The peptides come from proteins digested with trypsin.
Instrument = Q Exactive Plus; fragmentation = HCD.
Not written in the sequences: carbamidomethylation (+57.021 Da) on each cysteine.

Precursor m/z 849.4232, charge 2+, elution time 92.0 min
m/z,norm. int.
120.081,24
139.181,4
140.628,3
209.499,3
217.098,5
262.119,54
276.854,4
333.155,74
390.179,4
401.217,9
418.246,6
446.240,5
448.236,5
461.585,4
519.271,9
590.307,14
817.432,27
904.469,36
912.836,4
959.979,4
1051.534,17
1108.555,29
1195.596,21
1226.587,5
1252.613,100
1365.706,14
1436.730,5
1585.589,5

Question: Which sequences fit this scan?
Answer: FNAIGSGFSGGLAALCR, 99%

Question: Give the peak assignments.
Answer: 448.24: y3, 519.27: y4, 590.31: y5, 817.43: y8, 904.47: y9, 1051.53: y10, 1195.60: y12, 1252.61: y13, 1365.71: y14, 1436.73: y15, 262.12: b2, 333.16: b3, 446.24: b4, 1108.56: b12, 418.25: a4, 120.08: F immonium

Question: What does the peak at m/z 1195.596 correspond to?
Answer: The annotation at m/z 1195.596 is y12, which stands for the last 12 residues (SGFSGGLAALCR), charge 1+.

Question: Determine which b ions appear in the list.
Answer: b2, b3, b4 and b12.